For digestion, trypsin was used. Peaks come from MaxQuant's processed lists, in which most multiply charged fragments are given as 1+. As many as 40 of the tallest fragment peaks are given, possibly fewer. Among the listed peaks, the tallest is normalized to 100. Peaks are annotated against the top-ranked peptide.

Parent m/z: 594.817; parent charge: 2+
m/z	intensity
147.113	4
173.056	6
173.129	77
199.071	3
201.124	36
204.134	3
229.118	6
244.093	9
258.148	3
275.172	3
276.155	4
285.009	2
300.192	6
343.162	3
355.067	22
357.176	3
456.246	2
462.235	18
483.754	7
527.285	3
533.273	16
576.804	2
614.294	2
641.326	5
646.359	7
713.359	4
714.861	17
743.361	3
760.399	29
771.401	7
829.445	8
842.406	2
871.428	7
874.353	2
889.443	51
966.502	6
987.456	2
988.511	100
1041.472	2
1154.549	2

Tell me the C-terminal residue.
Lysine [K].

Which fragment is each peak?
147.113 → y1
173.129 → a2
201.124 → b2
229.118 → internal VE
244.093 → internal EN
258.148 → y2-H2O
276.155 → y2
300.192 → b3
343.162 → internal VEN
357.176 → internal ENL
456.246 → internal IVEN
462.235 → y3
533.273 → y4
646.359 → y5
760.399 → y6
871.428 → y7-H2O
889.443 → y7
988.511 → y8

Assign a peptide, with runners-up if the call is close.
{"SIVENLAWEK": "very strong, 99%"}